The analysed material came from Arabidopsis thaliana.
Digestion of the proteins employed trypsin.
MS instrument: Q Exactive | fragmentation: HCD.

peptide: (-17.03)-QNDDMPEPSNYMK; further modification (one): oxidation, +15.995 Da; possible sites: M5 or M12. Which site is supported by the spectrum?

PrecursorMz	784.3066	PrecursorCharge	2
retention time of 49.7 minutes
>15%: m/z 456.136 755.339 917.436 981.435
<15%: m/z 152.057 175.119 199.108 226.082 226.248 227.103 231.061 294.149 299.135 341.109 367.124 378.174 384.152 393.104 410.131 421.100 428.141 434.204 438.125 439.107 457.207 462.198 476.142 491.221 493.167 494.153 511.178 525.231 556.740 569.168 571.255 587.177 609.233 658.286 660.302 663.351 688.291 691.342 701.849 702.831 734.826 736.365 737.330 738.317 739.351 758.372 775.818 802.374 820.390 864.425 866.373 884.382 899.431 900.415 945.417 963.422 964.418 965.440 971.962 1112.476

The location is M12: (-17.03)-QNDDMPEPSNYM(+15.99)K. The evidence from y8^2 at 491.221, y6 at 755.339 and y8 at 981.435 fits M12 and not M5.

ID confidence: very strong
Peaks accounted for:
mz,ion
199.108,int PE-CO
226.082,b2
227.103,int PE
231.061,int DD
294.149,y2
299.135,int PSN
341.109,b3
378.174,y6^2
428.141,a4
438.125,b4-H2O
439.107,b4-NH3
456.136,b4
457.207,y3
462.198,int PSNY
476.142,int NDDM
491.221,y8^2
525.231,int PEPSN
556.740,y9^2
569.168,b5-H2O
571.255,y4
587.177,b5
609.233,int PSNYM(+15.99)
658.286,y5
688.291,int PEPSNY
691.342,y6-CH4SO
737.330,y6-H2O
738.317,y6-NH3
755.339,y6
866.373,y7-H2O
884.382,y7
917.436,y8-CH4SO
963.422,y8-H2O
964.418,y8-H2O iso1
981.435,y8
1112.476,y9